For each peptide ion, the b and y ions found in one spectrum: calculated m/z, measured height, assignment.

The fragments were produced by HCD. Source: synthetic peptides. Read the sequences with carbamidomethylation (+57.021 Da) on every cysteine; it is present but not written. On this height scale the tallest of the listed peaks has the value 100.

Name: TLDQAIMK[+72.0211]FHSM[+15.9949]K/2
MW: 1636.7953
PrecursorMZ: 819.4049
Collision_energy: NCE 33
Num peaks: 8
147.113 74 y1+
215.139 58 b2+
330.166 57 b3+
529.262 44 b5+
665.308 33 y5+
865.424 60 y6+
996.464 100 y7+
1109.548 64 y8+

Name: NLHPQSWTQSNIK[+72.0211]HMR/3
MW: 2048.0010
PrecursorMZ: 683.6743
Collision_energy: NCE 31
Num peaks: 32
175.119 100 y1+
222.113 6 y3++
228.134 4 b2+
306.159 13 y2+
365.193 15 b3+
378.713 4 y5++
432.212 1 b7++
443.218 10 y3+
479.250 8 y7++
482.735 2 b8++
543.280 4 y8++
546.765 2 b9++
590.305 4 b5+
643.334 22 y4+
703.844 2 b12++
730.359 1 y11++
756.419 7 y5+
794.388 2 y12++
803.902 2 b13++
842.915 18 y13++
863.416 7 b7+
870.461 7 y6+
911.444 1 y14++
957.493 18 y7+
964.464 1 b8+
1085.552 3 y8+
1092.522 1 b9+
1186.600 3 y9+
1293.597 1 b11+
1406.681 1 b12+
1459.711 1 y11+
1587.770 1 y12+

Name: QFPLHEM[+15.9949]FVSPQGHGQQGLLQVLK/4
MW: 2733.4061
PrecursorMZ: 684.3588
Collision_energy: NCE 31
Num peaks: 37
147.113 100 y1+
244.166 5 y4++
260.197 84 y2+
276.134 23 b2+
359.265 30 y3+
449.790 8 y8++
450.208 12 b7++
469.269 5 y13+++
487.324 9 y4+
530.630 7 y15+++
551.261 7 b14+++
573.276 9 b9++
600.408 45 y5+
610.859 25 y11++
623.330 2 b5+
639.370 18 y12++
703.399 25 y13++
750.388 26 y20+++
751.926 95 y14++
770.513 32 y7+
788.083 2 y21+++
795.442 88 y15++
820.434 76 y22+++
844.976 32 y16++
854.899 6 b15++
869.456 29 y23+++
898.572 3 y8+
918.510 6 y17++
992.028 6 y18++
1011.468 14 b18++
1026.631 11 y9+
1083.652 27 y10+
1188.581 5 b21++
1220.711 12 y11+
1277.732 13 y12+
1303.681 1 y23++
1502.844 2 y14+

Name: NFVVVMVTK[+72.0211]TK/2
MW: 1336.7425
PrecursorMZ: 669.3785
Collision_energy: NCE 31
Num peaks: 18
147.113 13 y1+
248.160 11 y2+
262.119 96 b2+
361.187 100 b3+
390.220 2 y6++
448.277 14 y3+
460.255 15 b4+
489.289 1 y8++
549.324 40 y4+
559.324 6 b5+
596.326 1 b10++
648.393 24 y5+
690.364 4 b6+
779.433 53 y6+
878.502 74 y7+
977.570 72 y8+
1076.638 39 y9+
1223.707 1 y10+

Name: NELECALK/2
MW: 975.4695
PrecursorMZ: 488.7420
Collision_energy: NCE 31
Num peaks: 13
147.113 100 y1+
244.093 38 b2+
246.136 2 y4++
260.197 28 y2+
331.234 13 y3+
357.177 28 b3+
367.199 8 y6++
491.265 49 y4+
620.307 66 y5+
717.287 1 b6+
733.391 69 y6+
830.371 8 b7+
862.434 13 y7+

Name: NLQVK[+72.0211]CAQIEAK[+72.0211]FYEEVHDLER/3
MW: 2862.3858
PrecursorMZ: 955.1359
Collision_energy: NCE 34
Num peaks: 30
175.119 33 y1+
228.134 55 b2+
304.162 12 y2+
328.192 2 b5++
335.169 5 y5++
356.193 97 b3+
417.246 50 y3+
449.225 12 y7++
455.261 16 b4+
532.273 35 y4+
595.278 4 y9++
655.377 5 b5+
668.812 4 y10++
669.331 60 y5+
768.400 38 y6+
768.870 6 y11++
804.389 8 y12++
868.910 4 y13++
897.442 36 y7+
925.452 6 y14++
989.481 4 y15++
1025.000 5 y16++
1026.485 52 y8+
1189.548 86 y9+
1336.617 100 y10+
1536.733 41 y11+
1607.770 43 y12+
1736.813 44 y13+
1849.897 13 y14+
1977.955 3 y15+

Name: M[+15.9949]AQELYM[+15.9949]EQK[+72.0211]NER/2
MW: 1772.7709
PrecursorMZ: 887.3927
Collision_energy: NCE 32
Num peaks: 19
175.119 83 y1+
219.080 48 b2+
304.162 7 y2+
347.138 100 b3+
418.204 47 y3+
476.181 36 b4+
511.732 6 y7++
589.265 21 b5+
593.264 15 y8++
618.321 26 y4+
746.379 28 y5+
778.357 18 y11++
875.422 38 y6+
1022.457 32 y7+
1156.465 5 b9+
1185.521 71 y8+
1298.604 22 y9+
1427.647 24 y10+
1555.706 11 y11+

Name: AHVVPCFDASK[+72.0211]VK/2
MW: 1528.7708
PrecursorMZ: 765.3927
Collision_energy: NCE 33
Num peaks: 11
147.113 12 y1+
209.103 79 b2+
246.181 2 y2+
308.172 100 b3+
360.200 1 y6++
407.240 18 b4+
446.297 5 y3+
533.329 7 y4+
604.366 10 y5+
719.393 3 y6+
866.462 3 y7+